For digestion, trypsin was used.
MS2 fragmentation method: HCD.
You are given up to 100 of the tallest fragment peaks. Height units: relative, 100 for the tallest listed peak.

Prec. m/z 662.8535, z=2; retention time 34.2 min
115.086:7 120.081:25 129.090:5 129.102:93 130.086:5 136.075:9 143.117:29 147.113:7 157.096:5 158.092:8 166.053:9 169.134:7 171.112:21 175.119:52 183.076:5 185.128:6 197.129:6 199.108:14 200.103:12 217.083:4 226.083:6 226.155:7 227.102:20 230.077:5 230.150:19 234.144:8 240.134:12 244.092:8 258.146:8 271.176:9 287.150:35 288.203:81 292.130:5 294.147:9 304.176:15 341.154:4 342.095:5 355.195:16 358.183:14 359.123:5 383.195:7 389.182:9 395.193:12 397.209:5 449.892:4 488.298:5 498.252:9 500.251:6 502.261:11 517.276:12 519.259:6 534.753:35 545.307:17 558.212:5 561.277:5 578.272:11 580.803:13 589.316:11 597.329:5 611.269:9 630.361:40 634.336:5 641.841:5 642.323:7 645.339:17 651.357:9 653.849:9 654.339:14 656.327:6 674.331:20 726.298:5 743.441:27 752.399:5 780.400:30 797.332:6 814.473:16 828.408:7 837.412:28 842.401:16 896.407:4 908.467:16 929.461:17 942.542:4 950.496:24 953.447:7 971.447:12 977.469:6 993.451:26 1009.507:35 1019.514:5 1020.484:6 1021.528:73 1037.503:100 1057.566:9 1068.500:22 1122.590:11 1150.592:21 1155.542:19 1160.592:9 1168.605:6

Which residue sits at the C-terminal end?
R, that is, arginine.

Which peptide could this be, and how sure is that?
  FRALYEQEIR (almost certain, 99%)

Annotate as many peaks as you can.
1037.503 -> b8, 288.203 -> y2, 1021.528 -> y8, 175.119 -> y1, 1009.507 -> a8, 287.150 -> b2-NH3, 780.400 -> b6, 837.412 -> y6, 120.081 -> imm(F), 950.496 -> y7, 1150.592 -> b9, 545.307 -> y4, 908.467 -> b7, 304.176 -> b2, 358.183 -> b3-NH3, 654.339 -> p-NH3 2+, 580.803 -> y9-NH3 2+, 1122.590 -> a9, 502.261 -> y8-H2O 2+, 589.316 -> y9 2+, 271.176 -> y2-NH3, 651.357 -> b5, 653.849 -> p-H2O 2+, 136.075 -> imm(Y), 1160.592 -> y9-NH3, 158.092 -> y1-NH3, 185.128 -> internal-AL, 1020.484 -> b8-NH3, 519.259 -> b8 2+, 656.327 -> y5-H2O, 488.298 -> b4, 634.336 -> b5-NH3
Apparently also in the isolation window: AVSPENMVTYSK (2+), giving 147.113 -> y1, 171.112 -> b2, 234.144 -> y2, 258.146 -> b3, 355.195 -> b4, 397.209 -> y3, 498.252 -> y4, 842.401 -> y7, 971.447 -> y8, 1068.500 -> y9